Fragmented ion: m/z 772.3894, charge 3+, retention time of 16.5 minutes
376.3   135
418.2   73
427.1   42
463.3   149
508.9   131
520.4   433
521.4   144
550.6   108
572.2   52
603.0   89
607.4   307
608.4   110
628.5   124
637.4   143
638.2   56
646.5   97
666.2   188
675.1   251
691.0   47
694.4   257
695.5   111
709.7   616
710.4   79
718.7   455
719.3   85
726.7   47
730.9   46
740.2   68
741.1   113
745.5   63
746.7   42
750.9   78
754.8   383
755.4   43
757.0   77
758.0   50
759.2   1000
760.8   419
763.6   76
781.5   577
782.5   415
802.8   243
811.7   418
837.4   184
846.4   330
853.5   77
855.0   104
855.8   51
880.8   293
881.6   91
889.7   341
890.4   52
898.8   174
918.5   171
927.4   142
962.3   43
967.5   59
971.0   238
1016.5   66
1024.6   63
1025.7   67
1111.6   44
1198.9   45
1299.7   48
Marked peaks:
376.3  y1
463.3  y2
508.9  b7++
520.4  y3
521.4  y3 13C
603.0  b9++
607.4  y4
608.4  y4 13C
637.4  b10-H2O++
646.5  b10++
675.1  b11++
694.4  y5
695.5  y5 13C
718.7  b12++
781.5  y6
811.7  b14++
853.5  b6
855.0  b15++
898.8  b16++ or y16-H2O++
927.4  b17++
967.5  y8
1016.5  b7
1024.6  y9
1111.6  y10
1299.7  y12
Proposed peptides:
* (tmt)-PSSHSQYTSSGSVSSSGSK(tmt) (very strong)
Modifications: a TMT 6/10/11-plex tag on the N-terminus and a TMT 6/10/11-plex tag on K19
Precursor mass error: +0.9 ppm
Intensity explained: 41%
Bonds covered: 12 of 18
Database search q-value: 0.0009
From protein: Mediator of RNA polymerase II transcription subunit 1 (MED1, Q15648)
Residues: 1077-1095

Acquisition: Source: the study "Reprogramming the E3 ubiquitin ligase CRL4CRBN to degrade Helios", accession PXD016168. Sample from Homo sapiens. The sample: run type: fraction series; strain: Jurkat; material: cells; health: T-cell acute lymphoblastic leukemia cell line; time: 4 hours; tmt channels: vehicle (DMSO) x3, ALV1 1 µM, ALV2 1 µM; fraction: 22. The peptides come from proteins digested with trypsin. Acquired on Orbitrap Fusion Lumos with CID. Fragment tolerance: 0.5 m/z.